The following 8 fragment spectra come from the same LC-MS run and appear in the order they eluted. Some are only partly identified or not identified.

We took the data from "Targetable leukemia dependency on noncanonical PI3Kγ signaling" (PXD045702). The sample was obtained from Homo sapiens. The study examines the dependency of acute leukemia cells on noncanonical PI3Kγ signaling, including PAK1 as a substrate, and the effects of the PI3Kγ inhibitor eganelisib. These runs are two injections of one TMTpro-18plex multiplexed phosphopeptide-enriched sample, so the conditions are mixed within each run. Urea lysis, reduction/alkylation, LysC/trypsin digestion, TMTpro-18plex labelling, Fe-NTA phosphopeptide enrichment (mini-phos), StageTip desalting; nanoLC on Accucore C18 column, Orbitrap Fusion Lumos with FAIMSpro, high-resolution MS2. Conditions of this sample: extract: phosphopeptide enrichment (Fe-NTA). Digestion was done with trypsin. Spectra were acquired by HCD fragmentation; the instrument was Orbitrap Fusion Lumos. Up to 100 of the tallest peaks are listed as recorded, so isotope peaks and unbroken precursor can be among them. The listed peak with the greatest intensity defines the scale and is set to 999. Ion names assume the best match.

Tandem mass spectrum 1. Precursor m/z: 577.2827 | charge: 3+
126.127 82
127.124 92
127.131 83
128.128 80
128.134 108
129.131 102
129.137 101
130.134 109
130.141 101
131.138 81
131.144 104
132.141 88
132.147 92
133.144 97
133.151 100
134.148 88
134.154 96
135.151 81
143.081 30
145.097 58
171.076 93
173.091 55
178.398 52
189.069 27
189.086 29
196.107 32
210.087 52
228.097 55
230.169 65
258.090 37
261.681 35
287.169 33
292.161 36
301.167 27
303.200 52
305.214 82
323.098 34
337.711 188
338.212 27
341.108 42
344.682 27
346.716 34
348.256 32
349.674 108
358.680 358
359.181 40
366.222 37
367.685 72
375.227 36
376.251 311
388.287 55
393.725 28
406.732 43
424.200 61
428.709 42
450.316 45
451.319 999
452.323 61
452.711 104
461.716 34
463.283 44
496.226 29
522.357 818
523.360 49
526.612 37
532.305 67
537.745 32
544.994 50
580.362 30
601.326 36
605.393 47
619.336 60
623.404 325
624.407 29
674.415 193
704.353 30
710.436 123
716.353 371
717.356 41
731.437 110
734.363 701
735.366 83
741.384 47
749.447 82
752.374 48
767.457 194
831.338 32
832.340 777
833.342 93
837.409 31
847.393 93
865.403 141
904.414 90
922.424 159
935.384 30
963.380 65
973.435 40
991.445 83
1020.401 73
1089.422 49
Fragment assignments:
reporter: 126.127
reporter: 127.124
reporter: 127.131
reporter: 128.128
reporter: 128.134
reporter: 129.131
reporter: 129.137
reporter: 130.134
reporter: 130.141
reporter: 131.138
reporter: 131.144
reporter: 132.141
reporter: 132.147
reporter: 133.144
reporter: 133.151
reporter: 134.148
reporter: 134.154
reporter: 135.151
internal TA-CO: 145.097
internal ST-H2O: 171.076
internal TA: 173.091
internal MG: 189.069
internal ST: 189.086
y(2)^2: 261.681
y(3)-H2O^2: 303.200
intact tag: 305.214
y(4)-H2O^2: 346.716
a(1): 348.256
y(5)-H2O^2: 375.227
b(1): 376.251
y(1): 451.319
y(1) M+1: 452.323
b(2): 463.283
y(2): 522.357
y(2) M+1: 523.360
b(3)-H3PO4: 532.305
y(3)-H2O: 605.393
b(4)-H3PO4: 619.336
y(3): 623.404
y(3) M+1: 624.407
y(4): 710.436
b(5)-H3PO4: 734.363
b(5)-H3PO4 M+1: 735.366
y(5)-H2O: 749.447
y(5): 767.457
b(5): 832.340
b(5) M+1: 833.342
b(6)-H3PO4: 865.403
b(7)-H3PO4: 922.424
a(6): 935.384
b(6): 963.380
b(7): 1020.401
b(8)-H2O: 1089.422
Call: [+304.2071]-ASS[+79.9663]SDMGSTAK[+304.2071], probability 60%; else [+304.2071]-ASSS[+79.9663]DMGSTAK[+304.2071], probability 35%
Positional isomers that this scan does not fully resolve.
Protein's organism: Homo sapiens
Observed mass: 1728.826 Da

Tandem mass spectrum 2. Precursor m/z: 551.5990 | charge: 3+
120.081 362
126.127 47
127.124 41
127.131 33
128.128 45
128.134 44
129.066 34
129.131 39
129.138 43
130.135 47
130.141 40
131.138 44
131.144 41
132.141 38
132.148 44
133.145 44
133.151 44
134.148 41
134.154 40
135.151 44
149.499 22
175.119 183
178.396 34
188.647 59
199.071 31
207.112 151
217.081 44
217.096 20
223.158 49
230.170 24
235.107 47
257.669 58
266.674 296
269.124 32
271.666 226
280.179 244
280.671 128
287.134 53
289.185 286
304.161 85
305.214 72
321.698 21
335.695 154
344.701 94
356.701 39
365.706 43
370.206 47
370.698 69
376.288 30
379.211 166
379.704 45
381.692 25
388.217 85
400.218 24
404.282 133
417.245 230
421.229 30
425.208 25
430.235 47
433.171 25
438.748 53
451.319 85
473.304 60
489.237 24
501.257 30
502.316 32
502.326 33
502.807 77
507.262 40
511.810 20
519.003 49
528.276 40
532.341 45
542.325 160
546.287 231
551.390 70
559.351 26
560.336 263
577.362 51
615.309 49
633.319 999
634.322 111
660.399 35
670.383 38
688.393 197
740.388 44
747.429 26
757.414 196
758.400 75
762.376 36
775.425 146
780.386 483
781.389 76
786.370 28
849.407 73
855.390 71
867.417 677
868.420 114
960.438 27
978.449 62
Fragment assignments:
F immonium: 120.081
reporter: 126.127
reporter: 127.124
reporter: 127.131
reporter: 128.128
reporter: 128.134
reporter: 129.131
reporter: 129.138
reporter: 130.135
reporter: 130.141
reporter: 131.138
reporter: 131.144
reporter: 132.141
reporter: 132.148
reporter: 133.145
reporter: 133.151
reporter: 134.148
reporter: 134.154
reporter: 135.151
y(1): 175.119
internal SE-H2O: 199.071
internal SF-CO: 207.112
internal SE: 217.081
internal SF-H2O: 217.096
internal SF: 235.107
y(2)-NH3: 287.134
y(2): 304.161
intact tag: 305.214
a(1): 376.288
y(6)-H2O^2: 381.692
y(3)-NH3: 400.218
b(1): 404.282
y(3): 417.245
y(7)-H2O^2: 425.208
b(2)-H3PO4: 473.304
y(8)-H2O^2: 489.237
y(4)-H2O: 528.276
y(4): 546.287
b(3)-H3PO4: 560.336
y(5)-H2O: 615.309
y(5): 633.319
y(5) M+1: 634.322
b(4)-H3PO4: 688.393
y(6)-H2O: 762.376
b(5)-H3PO4: 775.425
y(6): 780.386
y(6) M+1: 781.389
b(4): 786.370
y(7)-H2O: 849.407
b(5)-H2O: 855.390
y(7): 867.417
y(7) M+1: 868.420
y(8)-NH3: 978.449
Call: [+304.2071]-VS[+79.9663]SQSFSEIER, probability 80%; else [+304.2071]-VSS[+79.9663]QSFSEIER, probability 20%
Positional isomers that this scan does not fully resolve.
Protein's organism: Homo sapiens
Observed mass: 1651.775 Da

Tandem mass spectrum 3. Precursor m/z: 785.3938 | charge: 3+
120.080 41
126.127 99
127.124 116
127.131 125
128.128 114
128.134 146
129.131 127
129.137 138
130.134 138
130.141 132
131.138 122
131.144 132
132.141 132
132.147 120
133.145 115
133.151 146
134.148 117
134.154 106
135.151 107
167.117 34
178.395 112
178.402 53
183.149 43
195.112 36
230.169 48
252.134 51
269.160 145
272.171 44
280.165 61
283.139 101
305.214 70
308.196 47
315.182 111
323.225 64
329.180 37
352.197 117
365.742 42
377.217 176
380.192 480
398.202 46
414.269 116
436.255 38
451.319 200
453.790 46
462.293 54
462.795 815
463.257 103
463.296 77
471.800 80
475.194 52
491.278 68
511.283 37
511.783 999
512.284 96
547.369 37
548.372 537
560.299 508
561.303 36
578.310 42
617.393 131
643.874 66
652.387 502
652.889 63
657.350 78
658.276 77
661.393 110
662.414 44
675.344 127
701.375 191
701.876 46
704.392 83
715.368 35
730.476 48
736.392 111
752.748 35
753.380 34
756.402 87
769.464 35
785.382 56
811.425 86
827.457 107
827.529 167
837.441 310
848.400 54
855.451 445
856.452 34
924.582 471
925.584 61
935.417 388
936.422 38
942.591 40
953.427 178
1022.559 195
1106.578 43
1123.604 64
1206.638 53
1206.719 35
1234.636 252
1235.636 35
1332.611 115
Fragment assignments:
reporter: 126.127
reporter: 127.124
reporter: 127.131
reporter: 128.128
reporter: 128.134
reporter: 129.131
reporter: 129.137
reporter: 130.134
reporter: 130.141
reporter: 131.138
reporter: 131.144
reporter: 132.141
reporter: 132.147
reporter: 133.145
reporter: 133.151
reporter: 134.148
reporter: 134.154
reporter: 135.151
internal PP-CO: 167.117
internal PP: 195.112
internal PPG: 252.134
internal PGQ: 283.139
intact tag: 305.214
internal PPI: 308.196
y(4)-H3PO4^2: 365.742
internal PPGQ: 380.192
y(5)-H3PO4^2: 414.269
internal QPPI: 436.255
y(1): 451.319
y(6)-H3PO4^2: 462.795
y(5)^2: 463.257
y(6)-H3PO4^2 M+1: 463.296
internal PPIS[+79.9663]: 475.194
b(2): 491.278
y(6)^2: 511.783
y(6)^2 M+1: 512.284
y(2): 548.372
b(3)-H3PO4: 560.299
b(3)-H3PO4 M+1: 561.303
y(3)-H3PO4: 617.393
y(10)-H3PO4^2: 652.387
y(10)-H3PO4^2 M+1: 652.889
b(4)-H3PO4: 657.350
b(3): 658.276
y(10)^2: 701.375
y(10)^2 M+1: 701.876
y(3): 715.368
y(4)-H3PO4: 730.476
y(4)-NH3: 811.425
y(5)-H3PO4: 827.529
b(6)-H3PO4: 855.451
b(6)-H3PO4 M+1: 856.452
y(6)-H3PO4: 924.582
y(6)-H3PO4 M+1: 925.584
b(6)-H2O: 935.417
b(6)-H2O M+1: 936.422
b(6): 953.427
y(6): 1022.559
b(9)-H3PO4: 1106.578
y(9)-H3PO4: 1206.719
b(10)-H3PO4: 1234.636
b(10)-H3PO4 M+1: 1235.636
b(10): 1332.611
Call: [+304.2071]-GES[+79.9663]PPTPPGQPPIS[+79.9663]PK[+304.2071], probability 99%
Modifications: a TMTpro tag on the N-terminus, phosphorylation on S3, phosphorylation on S14 and a TMTpro tag on K16
Mass error: -0.9 ppm
Protein's organism: Homo sapiens
Observed mass: 2353.160 Da

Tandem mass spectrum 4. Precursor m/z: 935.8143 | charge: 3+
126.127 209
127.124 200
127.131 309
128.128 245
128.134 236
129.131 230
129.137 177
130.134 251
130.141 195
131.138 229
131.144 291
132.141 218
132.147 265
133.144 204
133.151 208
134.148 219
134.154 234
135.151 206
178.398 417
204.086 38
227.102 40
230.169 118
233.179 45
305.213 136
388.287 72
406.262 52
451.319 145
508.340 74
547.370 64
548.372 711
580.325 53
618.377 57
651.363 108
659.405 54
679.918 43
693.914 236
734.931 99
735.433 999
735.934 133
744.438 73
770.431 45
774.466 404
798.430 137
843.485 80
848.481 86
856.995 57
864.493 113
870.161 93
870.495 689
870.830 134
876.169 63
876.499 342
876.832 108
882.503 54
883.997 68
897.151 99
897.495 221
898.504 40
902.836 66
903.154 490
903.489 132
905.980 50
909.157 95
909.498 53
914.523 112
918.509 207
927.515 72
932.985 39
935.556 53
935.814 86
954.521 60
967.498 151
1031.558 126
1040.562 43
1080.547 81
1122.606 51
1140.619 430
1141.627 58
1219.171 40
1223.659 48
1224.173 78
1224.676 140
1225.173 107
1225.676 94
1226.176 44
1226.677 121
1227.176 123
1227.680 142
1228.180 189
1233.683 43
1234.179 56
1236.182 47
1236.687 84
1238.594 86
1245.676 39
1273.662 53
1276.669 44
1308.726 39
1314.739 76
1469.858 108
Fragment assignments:
reporter: 126.127
reporter: 127.124
reporter: 127.131
reporter: 128.128
reporter: 128.134
reporter: 129.131
reporter: 129.137
reporter: 130.134
reporter: 130.141
reporter: 131.138
reporter: 131.144
reporter: 132.141
reporter: 132.147
reporter: 133.144
reporter: 133.151
reporter: 134.148
reporter: 134.154
reporter: 135.151
internal PE: 227.102
intact tag: 305.213
b(1): 406.262
y(1): 451.319
y(2): 548.372
b(3): 580.325
b(4): 651.363
y(3)-H2O: 659.405
b(8)^2: 693.914
b(9)-H3PO4^2: 735.433
b(9)-H3PO4^2 M+1: 735.934
a(5): 770.431
y(4): 774.466
b(5): 798.430
y(5)-H3PO4: 843.485
b(11)-H3PO4^2: 848.481
b(12)-H3PO4^2: 883.997
b(6): 897.495
b(6) M+1: 898.504
prec-H3PO4^3: 903.154
prec-H3PO4^3 M+1: 903.489
y(11)-H3PO4^2: 905.980
y(6)-H3PO4: 914.523
b(12)^2: 932.985
prec^3: 935.814
b(7): 954.521
b(13)-H3PO4^2: 967.498
b(15)-H3PO4^2: 1080.547
y(8)-H3PO4: 1140.619
y(8)-H3PO4 M+1: 1141.627
y(8): 1238.594
b(9)-H3PO4: 1469.858
Call: [+304.2071]-TSSAFVGK[+304.2071]T[+79.9663]PEAS[+79.9663]PEPK[+304.2071], probability 99%
Modifications: a TMTpro tag on the N-terminus, a TMTpro tag on K8, phosphorylation on T9, phosphorylation on S13 and a TMTpro tag on K17
Mass error: -0.3 ppm
Protein's organism: Homo sapiens
Observed mass: 2804.421 Da

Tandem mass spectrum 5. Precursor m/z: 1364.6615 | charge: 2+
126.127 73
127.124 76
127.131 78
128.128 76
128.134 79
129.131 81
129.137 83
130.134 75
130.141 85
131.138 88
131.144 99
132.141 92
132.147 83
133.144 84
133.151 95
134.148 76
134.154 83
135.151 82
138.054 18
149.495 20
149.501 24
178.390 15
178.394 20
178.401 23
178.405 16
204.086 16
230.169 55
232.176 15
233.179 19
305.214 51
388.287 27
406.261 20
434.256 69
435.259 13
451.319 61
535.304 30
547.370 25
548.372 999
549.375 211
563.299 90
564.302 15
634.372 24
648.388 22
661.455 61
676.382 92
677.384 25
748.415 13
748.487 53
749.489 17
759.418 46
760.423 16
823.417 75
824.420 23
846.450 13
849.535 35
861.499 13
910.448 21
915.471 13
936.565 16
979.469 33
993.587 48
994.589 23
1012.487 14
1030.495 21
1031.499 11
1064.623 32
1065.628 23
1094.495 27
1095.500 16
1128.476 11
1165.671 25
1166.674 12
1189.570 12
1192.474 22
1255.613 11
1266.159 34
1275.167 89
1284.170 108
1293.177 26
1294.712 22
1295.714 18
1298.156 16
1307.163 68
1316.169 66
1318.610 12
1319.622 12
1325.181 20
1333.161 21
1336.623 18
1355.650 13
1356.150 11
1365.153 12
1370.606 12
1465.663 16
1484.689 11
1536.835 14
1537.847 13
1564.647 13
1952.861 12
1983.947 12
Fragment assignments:
reporter: 126.127
reporter: 127.124
reporter: 127.131
reporter: 128.128
reporter: 128.134
reporter: 129.131
reporter: 129.137
reporter: 130.134
reporter: 130.141
reporter: 131.138
reporter: 131.144
reporter: 132.141
reporter: 132.147
reporter: 133.144
reporter: 133.151
reporter: 134.148
reporter: 134.154
reporter: 135.151
intact tag: 305.214
a(1): 406.261
b(1): 434.256
b(1) M+1: 435.259
y(1): 451.319
a(2): 535.304
y(2): 548.372
y(2) M+1: 549.375
b(2): 563.299
b(2) M+1: 564.302
a(3): 648.388
y(3): 661.455
b(3): 676.382
b(3) M+1: 677.384
y(4): 748.487
y(4) M+1: 749.489
b(4)-CH4SO: 759.418
b(4)-CH4SO M+1: 760.423
b(4): 823.417
b(4) M+1: 824.420
b(5)-CH4SO: 846.450
y(5): 849.535
b(5): 910.448
y(6): 936.565
b(6)-H3PO4: 979.469
y(7): 993.587
y(7) M+1: 994.589
y(8): 1064.623
y(8) M+1: 1065.628
b(7)-H3PO4: 1094.495
b(7)-H3PO4 M+1: 1095.500
b(7)-CH4SO: 1128.476
y(9): 1165.671
y(9) M+1: 1166.674
b(7): 1192.474
y(10): 1294.712
y(10) M+1: 1295.714
b(9)-H3PO4: 1336.623
prec-H2O^2: 1355.650
prec-H2O^2 M+1: 1356.150
b(9)-CH4SO: 1370.606
b(10)-H3PO4: 1465.663
y(12): 1536.835
y(12) M+1: 1537.847
Call: [+304.2071]-EELM[+15.9949]SS[+79.9663]DLEETAGSTSIPK[+304.2071], probability 95%
Modifications: a TMTpro tag on the N-terminus, oxidation on M4, phosphorylation on S6 and a TMTpro tag on K19
Mass error: +0.9 ppm
Protein's organism: Homo sapiens
Observed mass: 2727.308 Da

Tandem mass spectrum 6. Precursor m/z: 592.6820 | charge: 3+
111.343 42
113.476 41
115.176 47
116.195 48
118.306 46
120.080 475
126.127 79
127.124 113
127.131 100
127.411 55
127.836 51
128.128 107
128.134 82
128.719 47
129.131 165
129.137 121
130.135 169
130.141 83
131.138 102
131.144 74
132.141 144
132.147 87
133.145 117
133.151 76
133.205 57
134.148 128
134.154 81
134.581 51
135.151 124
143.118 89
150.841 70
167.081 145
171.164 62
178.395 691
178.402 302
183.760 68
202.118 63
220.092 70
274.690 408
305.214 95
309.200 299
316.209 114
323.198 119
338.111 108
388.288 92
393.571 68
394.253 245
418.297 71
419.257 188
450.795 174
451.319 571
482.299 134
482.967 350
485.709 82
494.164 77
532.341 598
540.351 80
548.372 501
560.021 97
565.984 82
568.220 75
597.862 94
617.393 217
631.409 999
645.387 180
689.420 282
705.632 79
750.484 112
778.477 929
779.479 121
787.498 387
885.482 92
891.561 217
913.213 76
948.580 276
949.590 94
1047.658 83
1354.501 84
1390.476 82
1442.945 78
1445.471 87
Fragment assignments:
F immonium: 120.080
reporter: 126.127
reporter: 127.124
reporter: 127.131
reporter: 128.128
reporter: 128.134
reporter: 129.131
reporter: 129.137
reporter: 130.135
reporter: 130.141
reporter: 131.138
reporter: 131.144
reporter: 132.141
reporter: 132.147
reporter: 133.145
reporter: 133.151
reporter: 134.148
reporter: 134.154
reporter: 135.151
y(2)^2: 274.690
intact tag: 305.214
y(3)-H3PO4^2: 309.200
internal GIS[+79.9663]: 338.111
y(5)-H3PO4^2: 394.253
b(1): 419.257
y(6)-H3PO4^2: 450.795
y(1): 451.319
b(2): 532.341
y(2): 548.372
prec-H3PO4^3: 560.021
y(3)-H3PO4: 617.393
b(3): 631.409
a(4): 750.484
b(4): 778.477
b(4) M+1: 779.479
y(5)-H3PO4: 787.498
y(5): 885.482
b(5): 891.561
b(6): 948.580
b(6) M+1: 949.590
y(7)-H3PO4: 1047.658
Call: [+304.2071]-NLVFLGIS[+79.9663]PK[+304.2071], probability 99%
Modifications: a TMTpro tag on the N-terminus, phosphorylation on S8 and a TMTpro tag on K10
Mass error: -0.1 ppm
Protein's organism: Homo sapiens
Observed mass: 1775.024 Da

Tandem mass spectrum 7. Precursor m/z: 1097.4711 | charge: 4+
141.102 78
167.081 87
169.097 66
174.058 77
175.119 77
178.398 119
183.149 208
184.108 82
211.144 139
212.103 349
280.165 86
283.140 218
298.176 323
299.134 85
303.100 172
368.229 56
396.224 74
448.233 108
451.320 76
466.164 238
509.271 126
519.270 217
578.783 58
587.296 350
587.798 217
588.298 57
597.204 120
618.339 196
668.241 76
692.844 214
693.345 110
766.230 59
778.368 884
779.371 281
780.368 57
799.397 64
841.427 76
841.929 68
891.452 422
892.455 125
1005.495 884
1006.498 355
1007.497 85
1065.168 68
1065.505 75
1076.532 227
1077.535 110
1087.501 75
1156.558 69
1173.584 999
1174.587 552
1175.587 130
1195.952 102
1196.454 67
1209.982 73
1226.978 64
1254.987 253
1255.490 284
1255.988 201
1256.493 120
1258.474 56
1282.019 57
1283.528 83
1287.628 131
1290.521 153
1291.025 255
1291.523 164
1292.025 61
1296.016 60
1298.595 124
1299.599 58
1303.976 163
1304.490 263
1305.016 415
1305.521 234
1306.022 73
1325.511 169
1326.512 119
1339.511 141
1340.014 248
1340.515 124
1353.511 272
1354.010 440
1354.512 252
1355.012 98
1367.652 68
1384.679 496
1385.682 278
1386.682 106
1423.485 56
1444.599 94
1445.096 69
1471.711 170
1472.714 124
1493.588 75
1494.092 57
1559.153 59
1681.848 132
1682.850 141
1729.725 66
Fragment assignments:
internal PA-CO: 141.102
internal PA: 169.097
b(1): 174.058
y(1): 175.119
internal PI-CO: 183.149
internal PN-CO: 184.108
internal PI: 211.144
internal PN: 212.103
internal PIS-H2O: 280.165
internal NPA: 283.140
internal PIS: 298.176
internal SPN: 299.134
b(2): 303.100
internal PANI: 396.224
y(3): 448.233
b(3): 466.164
internal PISPN: 509.271
y(4): 519.270
y(10)-NH3^2: 578.783
y(10)^2: 587.296
y(10)^2 M+1: 587.798
y(10)^2 M+2: 588.298
b(4): 597.204
y(5): 618.339
b(5): 668.241
y(12)^2: 692.844
y(12)^2 M+1: 693.345
y(6): 778.368
y(6) M+1: 779.371
y(6) M+2: 780.368
y(15)^2: 841.427
y(15)^2 M+1: 841.929
y(7): 891.452
y(7) M+1: 892.455
y(8): 1005.495
y(8) M+1: 1006.498
y(8) M+2: 1007.497
y(9): 1076.532
y(9) M+1: 1077.535
y(10)-NH3: 1156.558
y(10): 1173.584
y(10) M+1: 1174.587
y(10) M+2: 1175.587
b(21)-H3PO4^2: 1254.987
b(21)-H3PO4^2 M+1: 1255.490
b(21)-H3PO4^2 M+2: 1255.988
b(21)-H3PO4^2 M+3: 1256.493
y(11): 1287.628
b(21)^2: 1303.976
b(11)-H3PO4: 1325.511
b(11)-H3PO4 M+1: 1326.512
b(22)^2: 1353.511
b(22)^2 M+1: 1354.010
b(22)^2 M+2: 1354.512
b(22)^2 M+3: 1355.012
y(12)-NH3: 1367.652
y(12): 1384.679
y(12) M+1: 1385.682
y(12) M+2: 1386.682
b(11): 1423.485
y(13): 1471.711
y(13) M+1: 1472.714
y(15): 1681.848
y(15) M+1: 1682.850
b(15)-H3PO4: 1729.725
Call: [+42.0106]-MEYMAESTDRS[+79.9663]PGHILC[+57.0215]C[+57.0215]EC[+57.0215]GVPISPNPANIC[+57.0215]VAC[+57.0215]LR, probability 50%; else [+42.0106]-MEYMAES[+79.9663]TDRSPGHILC[+57.0215]C[+57.0215]EC[+57.0215]GVPISPNPANIC[+57.0215]VAC[+57.0215]LR, probability 40%; else [+42.0106]-MEYMAEST[+79.9663]DRSPGHILC[+57.0215]C[+57.0215]EC[+57.0215]GVPISPNPANIC[+57.0215]VAC[+57.0215]LR, probability 10%
Positional isomers that this scan does not fully resolve.
Protein's organism: Homo sapiens
Observed mass: 4385.855 Da

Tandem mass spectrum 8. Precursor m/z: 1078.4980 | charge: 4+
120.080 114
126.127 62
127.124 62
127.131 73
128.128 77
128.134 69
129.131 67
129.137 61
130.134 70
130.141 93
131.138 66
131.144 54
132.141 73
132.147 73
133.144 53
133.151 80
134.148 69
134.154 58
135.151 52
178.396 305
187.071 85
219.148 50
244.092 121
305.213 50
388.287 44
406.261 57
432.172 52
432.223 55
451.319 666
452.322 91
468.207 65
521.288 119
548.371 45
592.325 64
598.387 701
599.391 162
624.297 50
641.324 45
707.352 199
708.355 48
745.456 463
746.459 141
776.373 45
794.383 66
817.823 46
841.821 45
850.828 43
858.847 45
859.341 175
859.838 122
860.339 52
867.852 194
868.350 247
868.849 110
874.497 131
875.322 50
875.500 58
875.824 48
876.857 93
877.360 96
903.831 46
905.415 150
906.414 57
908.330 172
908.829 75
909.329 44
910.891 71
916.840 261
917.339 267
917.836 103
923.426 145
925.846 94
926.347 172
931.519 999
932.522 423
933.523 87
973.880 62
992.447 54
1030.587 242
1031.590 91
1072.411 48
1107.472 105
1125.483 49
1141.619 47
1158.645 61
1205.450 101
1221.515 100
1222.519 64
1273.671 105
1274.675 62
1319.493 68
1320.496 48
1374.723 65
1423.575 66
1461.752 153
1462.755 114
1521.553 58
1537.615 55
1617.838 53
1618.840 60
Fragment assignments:
F immonium: 120.080
reporter: 126.127
reporter: 127.124
reporter: 127.131
reporter: 128.128
reporter: 128.134
reporter: 129.131
reporter: 129.137
reporter: 130.134
reporter: 130.141
reporter: 131.138
reporter: 131.144
reporter: 132.141
reporter: 132.147
reporter: 133.144
reporter: 133.151
reporter: 134.148
reporter: 134.154
reporter: 135.151
internal DA: 187.071
internal DQ: 244.092
intact tag: 305.213
b(1): 406.261
internal STDQ: 432.172
internal FVQG: 432.223
y(1): 451.319
y(1) M+1: 452.322
b(2): 521.288
b(3): 592.325
y(2): 598.387
y(2) M+1: 599.391
b(4): 707.352
b(4) M+1: 708.355
y(3): 745.456
y(3) M+1: 746.459
b(5)-H2O: 776.373
b(5): 794.383
y(4): 874.497
y(4) M+1: 875.500
b(6)-H2O: 905.415
b(6)-H2O M+1: 906.414
b(6): 923.426
y(5): 931.519
y(5) M+1: 932.522
y(5) M+2: 933.523
b(7)-H2O: 992.447
y(6): 1030.587
y(6) M+1: 1031.590
b(8)-H2O: 1107.472
b(8): 1125.483
y(7)-NH3: 1141.619
y(7): 1158.645
b(9)-H2O: 1221.515
b(9)-H2O M+1: 1222.519
y(8): 1273.671
y(8) M+1: 1274.675
y(9): 1374.723
b(11)-H3PO4: 1423.575
y(10): 1461.752
y(10) M+1: 1462.755
b(11): 1521.553
b(12)-H3PO4: 1537.615
y(12): 1617.838
y(12) M+1: 1618.840
Call: [+304.2071]-TDADSESDNS[+79.9663]DNNTIFVQGLGEGVSTDQVGEFFK[+304.2071], probability 70%; else [+304.2071]-TDADSES[+79.9663]DNSDNNTIFVQGLGEGVSTDQVGEFFK[+304.2071], probability 25%
Positional isomers that this scan does not fully resolve.
Protein's organism: Homo sapiens
Observed mass: 4309.963 Da